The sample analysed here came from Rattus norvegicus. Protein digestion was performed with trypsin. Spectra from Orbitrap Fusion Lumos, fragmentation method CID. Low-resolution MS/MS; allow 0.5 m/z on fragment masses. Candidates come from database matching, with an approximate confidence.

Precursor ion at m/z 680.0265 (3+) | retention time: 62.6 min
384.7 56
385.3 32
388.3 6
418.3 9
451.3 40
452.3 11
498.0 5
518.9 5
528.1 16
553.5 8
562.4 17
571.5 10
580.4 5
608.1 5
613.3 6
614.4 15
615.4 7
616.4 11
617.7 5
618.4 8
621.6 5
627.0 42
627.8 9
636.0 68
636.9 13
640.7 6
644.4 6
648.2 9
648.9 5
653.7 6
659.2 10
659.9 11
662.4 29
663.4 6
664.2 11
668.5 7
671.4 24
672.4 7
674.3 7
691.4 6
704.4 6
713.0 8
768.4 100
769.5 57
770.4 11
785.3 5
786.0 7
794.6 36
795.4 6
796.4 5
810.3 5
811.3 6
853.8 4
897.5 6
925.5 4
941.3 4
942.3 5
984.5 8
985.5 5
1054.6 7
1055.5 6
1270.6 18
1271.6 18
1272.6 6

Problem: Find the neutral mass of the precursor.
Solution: 2037.058 Da. Working: subtract the proton mass 1.00728 from the m/z, then multiply by 3.

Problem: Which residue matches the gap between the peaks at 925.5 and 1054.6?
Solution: For a gap of 129.1, the match is glutamate (E), with residue mass 129.0.

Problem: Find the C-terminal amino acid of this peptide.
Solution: Lysine (K).

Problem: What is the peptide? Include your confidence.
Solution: TDFK[TMTpro]EESEPGYK[TMTpro]
Confidence in the match: very strong, 99%

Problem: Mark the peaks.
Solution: 384.7 is y4++ | 451.3 is y1 | 452.3 is y1 isotope | 528.1 is b6++ | 562.4 is b7-H2O++ | 571.5 is b7++ | 614.4 is y2 | 615.4 is y2 isotope | 627.0 is b8-H2O++ | 636.0 is b8++ | 671.4 is y3 | 672.4 is y3 isotope | 713.0 is b10++ | 768.4 is y4 | 769.5 is y4 isotope | 794.6 is b11++ | 897.5 is y5 | 925.5 is b5 | 984.5 is y6 | 985.5 is y6 isotope | 1054.6 is b6 | 1055.5 is b6 isotope | 1270.6 is b8

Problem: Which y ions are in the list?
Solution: y1, y2, y3, y4, y5 and y6.

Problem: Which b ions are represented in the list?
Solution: b5, b6, b7, b8, b10 and b11.

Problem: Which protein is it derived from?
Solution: Glutamine--tRNA ligase (Qars1, Q66H61), residues 617 to 628 (not unique: other genes encoding it, 1).

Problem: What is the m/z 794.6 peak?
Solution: The peak at m/z 794.6 is the ion b11++, which here means the first 11 residues (TDFKEESEPGY), charge 2+.